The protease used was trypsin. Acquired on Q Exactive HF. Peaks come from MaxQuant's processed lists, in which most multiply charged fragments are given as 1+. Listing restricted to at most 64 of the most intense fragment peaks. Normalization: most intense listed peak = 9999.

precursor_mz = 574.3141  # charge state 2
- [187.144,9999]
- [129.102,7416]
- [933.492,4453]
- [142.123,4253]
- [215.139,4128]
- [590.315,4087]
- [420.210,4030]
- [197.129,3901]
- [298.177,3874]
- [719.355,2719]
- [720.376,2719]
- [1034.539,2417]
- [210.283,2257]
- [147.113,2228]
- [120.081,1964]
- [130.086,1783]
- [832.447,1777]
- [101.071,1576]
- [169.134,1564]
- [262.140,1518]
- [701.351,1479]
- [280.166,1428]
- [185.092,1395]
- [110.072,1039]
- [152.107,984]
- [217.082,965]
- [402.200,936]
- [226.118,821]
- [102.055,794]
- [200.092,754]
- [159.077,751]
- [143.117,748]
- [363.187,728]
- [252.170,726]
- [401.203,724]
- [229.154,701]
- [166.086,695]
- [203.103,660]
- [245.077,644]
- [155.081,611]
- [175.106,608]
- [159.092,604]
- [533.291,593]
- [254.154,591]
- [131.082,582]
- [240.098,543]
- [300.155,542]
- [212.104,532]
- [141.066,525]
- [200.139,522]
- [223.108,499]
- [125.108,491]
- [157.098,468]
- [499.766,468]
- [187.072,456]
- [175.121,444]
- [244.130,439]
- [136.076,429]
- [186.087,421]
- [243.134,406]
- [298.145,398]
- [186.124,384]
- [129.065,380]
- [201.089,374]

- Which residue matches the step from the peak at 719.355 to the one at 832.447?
  Gap: 113.092 | Match: leucine or isoleucine (L/I) | Residue mass: 113.084

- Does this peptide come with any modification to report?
  No modification to report.

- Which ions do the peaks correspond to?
  E immonium: 102.055
y1-H2O: 129.102
y1-NH3: 130.086
GT-CO internal: 131.082
GT-H2O internal: 141.066
y1: 147.113
GT internal: 159.077
TT-CO internal: 175.106
TT-H2O internal: 185.092
EG internal: 187.072
a2: 187.144
b2-H2O: 197.129
TT internal: 203.103
b2: 215.139
TD internal: 217.082
IE internal: 243.134
y2-H2O: 244.130
y2: 262.140
b3-H2O: 298.177
IEG internal: 300.155
y3: 363.187
TIEG internal: 401.203
y4-H2O: 402.200
y4: 420.210
y5: 533.291
y6: 590.315
y7-H2O: 701.351
y7: 719.355
y8: 832.447
y9: 933.492
y10: 1034.539

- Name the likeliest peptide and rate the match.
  {"ITTIEGIGTDK": "99%"}

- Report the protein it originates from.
  (2Fe-2S)-binding protein (coxS2, Q0KDS3), residues 72 to 82.